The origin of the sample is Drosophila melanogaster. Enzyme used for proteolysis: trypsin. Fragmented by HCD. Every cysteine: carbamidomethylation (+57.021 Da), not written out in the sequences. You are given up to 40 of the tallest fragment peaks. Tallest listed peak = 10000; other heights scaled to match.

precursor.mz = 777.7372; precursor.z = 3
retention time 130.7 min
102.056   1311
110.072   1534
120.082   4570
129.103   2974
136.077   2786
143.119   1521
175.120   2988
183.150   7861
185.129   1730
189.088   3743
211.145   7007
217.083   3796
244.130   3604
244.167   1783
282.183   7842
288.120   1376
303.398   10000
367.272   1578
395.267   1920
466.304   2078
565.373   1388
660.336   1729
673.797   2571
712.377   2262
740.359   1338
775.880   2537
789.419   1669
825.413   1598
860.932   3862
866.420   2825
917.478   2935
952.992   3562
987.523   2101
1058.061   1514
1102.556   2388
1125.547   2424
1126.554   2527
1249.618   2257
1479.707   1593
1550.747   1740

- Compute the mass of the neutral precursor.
  A neutral mass of 2330.190 Da follows from (m/z − 1.00728) × 3.

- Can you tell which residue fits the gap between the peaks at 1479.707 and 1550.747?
  Observed 71.040, residue mass 71.037, matched to alanine (A).

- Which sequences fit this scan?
  SEPLAIAVATEFDAQKENIER
Confidence: near certain, 99%
Lower-ranked matches: none

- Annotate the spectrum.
  282.183 (internal-PLA), 120.082 (F immonium), 860.932 (y15++), 217.083 (b2), 189.088 (a2), 952.992 (y17++), 175.120 (y1), 917.478 (y16++), 775.880 (y13++), 1102.556 (y9), 1249.618 (y10), 987.523 (y8), 466.304 (internal-PLAIA), 395.267 (internal-PLAI), 1550.747 (y13), 660.336 (y5), 825.413 (y14++), 1479.707 (y12), 1058.061 (y19++), 565.373 (internal-PLAIAV), 740.359 (y12++), 102.056 (E immonium)